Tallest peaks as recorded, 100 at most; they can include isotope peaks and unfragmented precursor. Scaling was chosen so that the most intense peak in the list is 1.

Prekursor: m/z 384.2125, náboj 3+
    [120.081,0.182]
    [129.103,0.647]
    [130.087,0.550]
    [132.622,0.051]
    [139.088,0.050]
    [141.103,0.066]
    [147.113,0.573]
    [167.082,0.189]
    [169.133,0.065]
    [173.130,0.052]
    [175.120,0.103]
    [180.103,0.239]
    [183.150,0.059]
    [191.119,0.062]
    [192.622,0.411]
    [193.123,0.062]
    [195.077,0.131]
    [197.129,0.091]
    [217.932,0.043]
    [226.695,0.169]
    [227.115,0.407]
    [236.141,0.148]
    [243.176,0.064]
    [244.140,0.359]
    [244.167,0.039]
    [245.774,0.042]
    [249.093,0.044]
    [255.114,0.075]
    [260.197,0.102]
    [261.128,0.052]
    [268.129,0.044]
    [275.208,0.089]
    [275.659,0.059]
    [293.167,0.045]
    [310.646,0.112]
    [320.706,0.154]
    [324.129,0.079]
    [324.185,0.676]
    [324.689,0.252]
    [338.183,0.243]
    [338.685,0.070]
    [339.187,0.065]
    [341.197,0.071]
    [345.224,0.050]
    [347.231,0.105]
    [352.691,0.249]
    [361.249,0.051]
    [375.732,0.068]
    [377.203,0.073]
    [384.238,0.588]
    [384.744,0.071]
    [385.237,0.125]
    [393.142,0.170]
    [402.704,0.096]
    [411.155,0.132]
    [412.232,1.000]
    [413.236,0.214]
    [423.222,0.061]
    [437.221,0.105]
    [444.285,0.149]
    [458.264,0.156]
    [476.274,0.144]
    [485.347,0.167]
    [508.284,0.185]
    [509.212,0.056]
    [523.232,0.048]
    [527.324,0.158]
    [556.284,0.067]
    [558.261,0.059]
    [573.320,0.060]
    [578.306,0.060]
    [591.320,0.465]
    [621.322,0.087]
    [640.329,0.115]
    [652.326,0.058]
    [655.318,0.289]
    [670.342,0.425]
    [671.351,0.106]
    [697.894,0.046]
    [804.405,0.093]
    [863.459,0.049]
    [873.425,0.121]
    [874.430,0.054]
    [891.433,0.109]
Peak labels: 129.103 y1-H2O | 130.087 y1-NH3 | 147.113 y1 | 227.115 b2-NH3 | 243.176 y2-NH3 | 244.140 b2 | 260.197 y2 | 338.183 b7++ | 338.685 b7++ isotope | 341.197 b3 | 347.231 y3 | 384.238 a4 | 402.704 b8++ | 412.232 b4 | 413.236 b4 isotope | 437.221 b9-H2O++ | 458.264 y4-H2O | 476.274 y4 | 573.320 y5 | 578.306 b6 | 804.405 b8 | 873.425 b9-H2O | 874.430 b9-H2O isotope | 891.433 b9
Top hit: SRPAPS(-h2o)PESIK (good, 85%)
Modified residues: dehydration on S6 | Calculated mass: 1149.6142 Da | Mass error: +1.3 ppm | Explained intensity: 44% | Bond coverage: 8 of 10 | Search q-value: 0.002 | Taxon: Homo sapiens | Measured neutral mass: 1149.616 Da | Order not fixed by the main ion series: S1-R2, P5-S6

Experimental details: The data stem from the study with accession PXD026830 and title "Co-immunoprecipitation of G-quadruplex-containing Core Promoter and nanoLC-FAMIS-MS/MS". The sample derives from Homo sapiens. The study asks how G-quadruplex structures in core promoter DNA influence transcription by identifying nuclear proteins that bind a biotin-labeled G4-forming core promoter DNA. Pull-downs with HEK293T nuclear extract were done with or without the G4-stabilizing ligand TMPyP4 (20 µM). The sample: strain: HEK293T; material: nuclear extract; extract: pull-down with biotinylated G4-containing core promoter DNA; treatment: TMPyP4; dose: 20 µM. Cleavage enzyme: trypsin. Instrument = Orbitrap Exploris 480; fragmentation = HCD.